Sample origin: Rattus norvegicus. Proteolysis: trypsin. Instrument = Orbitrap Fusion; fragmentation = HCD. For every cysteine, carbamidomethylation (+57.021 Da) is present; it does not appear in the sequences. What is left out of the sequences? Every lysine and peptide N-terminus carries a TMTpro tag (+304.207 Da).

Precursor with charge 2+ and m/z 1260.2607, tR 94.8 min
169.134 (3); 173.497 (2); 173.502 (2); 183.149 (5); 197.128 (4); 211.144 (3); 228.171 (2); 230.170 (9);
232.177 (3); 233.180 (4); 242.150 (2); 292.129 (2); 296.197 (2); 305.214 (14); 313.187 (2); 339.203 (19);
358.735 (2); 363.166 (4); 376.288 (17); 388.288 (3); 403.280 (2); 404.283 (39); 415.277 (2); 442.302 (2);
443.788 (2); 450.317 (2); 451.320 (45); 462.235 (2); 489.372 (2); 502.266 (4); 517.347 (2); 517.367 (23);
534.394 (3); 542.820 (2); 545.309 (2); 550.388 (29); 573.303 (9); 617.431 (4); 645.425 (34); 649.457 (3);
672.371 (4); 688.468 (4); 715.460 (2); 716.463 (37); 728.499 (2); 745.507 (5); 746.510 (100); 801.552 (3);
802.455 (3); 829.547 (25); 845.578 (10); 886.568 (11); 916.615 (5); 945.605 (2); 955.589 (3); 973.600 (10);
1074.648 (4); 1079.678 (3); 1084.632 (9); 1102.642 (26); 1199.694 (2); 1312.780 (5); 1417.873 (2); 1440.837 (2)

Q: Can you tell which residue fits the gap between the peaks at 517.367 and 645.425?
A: A residue mass of 128.059, that of glutamine (Q), matches the observed gap of 128.058.

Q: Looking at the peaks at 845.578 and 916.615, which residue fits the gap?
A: With a residue mass of 71.037, alanine (A) matches the gap of 71.037.

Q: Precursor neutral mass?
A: By the relation M = (m/z − 1.00728) × 2, M is 2518.507 Da.

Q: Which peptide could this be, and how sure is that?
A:
#1 VLQALGSEPIQYAVPVVK (0.99)

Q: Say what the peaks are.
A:
m/z 746.510: y4
m/z 451.320: y1
m/z 404.283: b1
m/z 716.463: b4
m/z 645.425: b3
m/z 550.388: y2
m/z 1102.642: b8
m/z 829.547: b5
m/z 517.367: b2
m/z 339.203: int PIQ
m/z 376.288: a1
m/z 305.214: intact tag
m/z 886.568: b6
m/z 973.600: b7
m/z 845.578: y5
m/z 573.303: int PIQYA
m/z 1084.632: b8-H2O
m/z 183.149: int PI-CO
m/z 916.615: y6
m/z 1312.780: b10
m/z 617.431: a3
m/z 363.166: int QYA
m/z 688.468: a4
m/z 502.266: int PIQY
m/z 672.371: int PIQYAV
m/z 1074.648: a8
m/z 197.128: int VP
m/z 211.144: int PI
m/z 801.552: a5
m/z 649.457: y3
m/z 169.134: int VP-CO
m/z 1079.678: y7
m/z 955.589: b7-H2O
m/z 296.197: int VPV
m/z 292.129: int QY
m/z 313.187: int LQA
m/z 242.150: int LQ
m/z 1417.873: y10
m/z 945.605: a7
m/z 1440.837: b11
m/z 489.372: a2
m/z 1199.694: b9
m/z 728.499: y4-H2O
m/z 462.235: int QYAV